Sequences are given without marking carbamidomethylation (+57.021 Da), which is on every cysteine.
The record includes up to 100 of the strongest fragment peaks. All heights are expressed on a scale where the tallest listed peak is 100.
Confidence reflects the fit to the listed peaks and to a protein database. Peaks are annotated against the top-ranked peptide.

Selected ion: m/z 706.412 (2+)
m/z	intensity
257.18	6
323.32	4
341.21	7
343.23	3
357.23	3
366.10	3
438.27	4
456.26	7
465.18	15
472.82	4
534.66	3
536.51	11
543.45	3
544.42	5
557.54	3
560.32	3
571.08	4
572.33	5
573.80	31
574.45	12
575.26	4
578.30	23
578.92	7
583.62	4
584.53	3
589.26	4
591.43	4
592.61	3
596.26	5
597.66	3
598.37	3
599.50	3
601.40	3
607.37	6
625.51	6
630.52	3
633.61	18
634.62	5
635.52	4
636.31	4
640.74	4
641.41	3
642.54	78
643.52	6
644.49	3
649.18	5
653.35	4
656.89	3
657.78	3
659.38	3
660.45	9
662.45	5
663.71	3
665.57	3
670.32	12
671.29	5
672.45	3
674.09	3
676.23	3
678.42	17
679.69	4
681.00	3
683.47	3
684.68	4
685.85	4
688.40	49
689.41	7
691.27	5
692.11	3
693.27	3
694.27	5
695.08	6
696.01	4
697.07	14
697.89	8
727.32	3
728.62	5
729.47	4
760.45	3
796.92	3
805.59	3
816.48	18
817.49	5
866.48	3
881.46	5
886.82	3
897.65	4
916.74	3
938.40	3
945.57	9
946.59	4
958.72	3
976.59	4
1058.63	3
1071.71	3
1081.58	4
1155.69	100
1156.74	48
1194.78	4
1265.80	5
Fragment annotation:
630.52,y6
816.48,y8
945.57,y9
1058.63,y10
1155.69,y11
642.54,y12^2
257.18,b2
881.46,b8
1081.58,b10
1194.78,b11
578.30,b5-H2O or y11^2
633.61,b12^2 or y12-H2O^2
817.49,y8 isotope
946.59,y9 isotope
1156.74,y11 isotope
Top candidate: KKPLEDAVAELAK (99%)
Mods: none; Monoisotopic mass: 1410.8082 Da; Intensity explained: 41%; Backbone bonds with an ion: 9 of 12; Protein match: thioredoxin-dependent peroxiredoxin (CHLRE_17g743897v5, A0A2K3CRX7); Taxon: Chlamydomonas reinhardtii; Order not fixed by the main ion series: D6-A7, A9-E10, A12-K13

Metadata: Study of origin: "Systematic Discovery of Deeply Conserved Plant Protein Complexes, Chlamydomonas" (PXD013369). Source species: Chlamydomonas reinhardtii. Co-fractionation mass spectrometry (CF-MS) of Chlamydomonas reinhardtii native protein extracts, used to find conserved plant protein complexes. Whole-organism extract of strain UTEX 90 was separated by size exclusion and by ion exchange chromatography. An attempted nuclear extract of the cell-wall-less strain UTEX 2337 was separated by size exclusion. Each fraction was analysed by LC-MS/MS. Experimental condition: run type: fraction series; strain: UTEX 2337 (cell wall-less); material: whole cells; extract: nuclear extract (CelLytic PN kit); method: size exclusion fractionation (BioSep-SEC-s4000), Orbitrap Fusion; fraction: 27. The protease here was trypsin. Fragments were measured at unit resolution, so match them within 0.5 m/z.